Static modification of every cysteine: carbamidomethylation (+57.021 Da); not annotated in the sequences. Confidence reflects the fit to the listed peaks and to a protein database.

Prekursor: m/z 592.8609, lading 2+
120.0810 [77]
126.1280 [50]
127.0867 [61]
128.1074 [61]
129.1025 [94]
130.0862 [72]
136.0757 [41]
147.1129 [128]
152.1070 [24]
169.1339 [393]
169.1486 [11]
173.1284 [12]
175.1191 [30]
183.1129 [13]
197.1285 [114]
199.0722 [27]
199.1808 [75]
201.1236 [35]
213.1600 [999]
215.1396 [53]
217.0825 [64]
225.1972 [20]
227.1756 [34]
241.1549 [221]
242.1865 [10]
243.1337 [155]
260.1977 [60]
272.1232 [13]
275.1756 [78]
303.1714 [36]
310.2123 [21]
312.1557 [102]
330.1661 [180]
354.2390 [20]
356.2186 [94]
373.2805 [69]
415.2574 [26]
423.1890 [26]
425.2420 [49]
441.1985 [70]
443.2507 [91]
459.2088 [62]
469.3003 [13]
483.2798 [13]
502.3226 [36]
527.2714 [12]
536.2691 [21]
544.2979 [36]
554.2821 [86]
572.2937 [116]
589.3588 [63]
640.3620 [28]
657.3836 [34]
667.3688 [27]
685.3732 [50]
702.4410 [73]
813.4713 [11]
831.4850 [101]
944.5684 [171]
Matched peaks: 147.1129 = y1 +K, 260.1977 = y2 +I, 373.2805 = y3 +L, 502.3226 = y4 +E, 589.3588 = y5 +S, 702.4410 = y6 +L, 831.4850 = y7 +E, 944.5684 = y8 +L, 241.1549 = b2 +[+26.0157]-TI, 354.2390 = b3 +L, 483.2798 = b4 +E, 129.1025 = y1-H2O, 130.0862 = y1-NH3, 242.1865 = y2-H2O, 813.4713 = y7-H2O, 213.1600 = a2, 173.1284 = int(LS-CO), 183.1129 = int(LS-H2O), 199.0722 = int(SE-H2O), 199.1808 = int(IL-CO), 201.1236 = int(LS), 215.1396 = int(LE-CO), 217.0825 = int(SE), 227.1756 = int(IL), 243.1337 = int(LE), 312.1557 = int(ELS-H2O), 330.1661 = int(ELS), 356.2186 = int(ILE), 443.2507 = int(LELS), 459.2088 = int(ELSE), 469.3003 = int(ILEL)
Best hit: [+26.0157]-TILELSELIK
P(correct): 0.85
Mass error: +0.7 ppm
Intensity explained: 66%
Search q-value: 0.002
Protein: Large ribosomal subunit protein bL12 (rplL, Q73JJ6)
Residues: 17-26
Organism: Treponema denticola
Order taken from the database: T1-I2

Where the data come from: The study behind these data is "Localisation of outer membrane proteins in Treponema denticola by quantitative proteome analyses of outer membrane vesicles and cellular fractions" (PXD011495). Source species: Treponema denticola ATCC 35405. Sample conditions: strain: ATCC 35405. The digestion used trypsin. Fragmentation: HCD; instrument: Q Exactive.